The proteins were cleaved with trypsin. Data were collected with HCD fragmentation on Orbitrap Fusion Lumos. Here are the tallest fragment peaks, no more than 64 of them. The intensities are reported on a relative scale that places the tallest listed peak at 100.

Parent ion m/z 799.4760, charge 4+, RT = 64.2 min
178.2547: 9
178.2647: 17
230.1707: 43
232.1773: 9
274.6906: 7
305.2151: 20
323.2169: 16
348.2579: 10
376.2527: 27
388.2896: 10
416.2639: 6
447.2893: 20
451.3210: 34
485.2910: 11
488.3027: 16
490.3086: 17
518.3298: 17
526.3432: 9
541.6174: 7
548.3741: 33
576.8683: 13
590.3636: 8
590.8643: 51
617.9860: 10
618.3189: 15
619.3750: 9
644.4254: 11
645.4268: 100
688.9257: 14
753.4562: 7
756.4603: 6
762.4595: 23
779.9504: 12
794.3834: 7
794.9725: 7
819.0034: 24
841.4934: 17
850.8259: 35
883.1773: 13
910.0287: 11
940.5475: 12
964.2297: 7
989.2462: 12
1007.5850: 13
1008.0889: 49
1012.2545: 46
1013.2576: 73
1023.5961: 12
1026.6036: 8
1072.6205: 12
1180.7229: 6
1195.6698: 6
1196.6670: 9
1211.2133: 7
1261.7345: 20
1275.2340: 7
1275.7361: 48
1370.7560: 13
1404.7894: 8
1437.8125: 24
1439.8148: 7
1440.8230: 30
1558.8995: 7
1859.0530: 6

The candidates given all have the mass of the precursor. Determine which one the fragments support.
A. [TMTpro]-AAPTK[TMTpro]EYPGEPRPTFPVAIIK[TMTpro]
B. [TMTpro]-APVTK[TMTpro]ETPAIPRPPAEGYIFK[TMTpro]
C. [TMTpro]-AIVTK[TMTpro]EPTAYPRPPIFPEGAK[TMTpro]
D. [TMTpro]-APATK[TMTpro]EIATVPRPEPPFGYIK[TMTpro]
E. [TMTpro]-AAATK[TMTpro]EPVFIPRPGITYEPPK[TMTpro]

Choice E ([TMTpro]-AAATK[TMTpro]EPVFIPRPGITYEPPK[TMTpro]). The number of matched b and y ions is 6 for A, 5 for B, 3 for C, 5 for D and 25 for E.

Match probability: 99%
Matched peaks: 274.6906 (y2++), 305.2151 (tag ion), 323.2169 (y3++), 348.2579 (a1), 376.2527 (b1), 447.2893 (b2), 451.3210 (y1), 518.3298 (b3), 526.3432 (b5++), 548.3741 (y2), 590.8643 (b6++), 619.3750 (b4), 645.4268 (y3), 688.9257 (b8++), 753.4562 (b16+++), 756.4603 (y4-H2O), 762.4595 (b9++), 779.9504 (y11++), 794.9725 (precursor-H2O++++), 819.0034 (b10++), 850.8259 (b18+++), 883.1773 (b19+++), 910.0287 (y13++), 940.5475 (y20+++), 1008.0889 (y15++), 1180.7229 (b6), 1211.2133 (b17++), 1275.7361 (b18++), 1558.8995 (y11)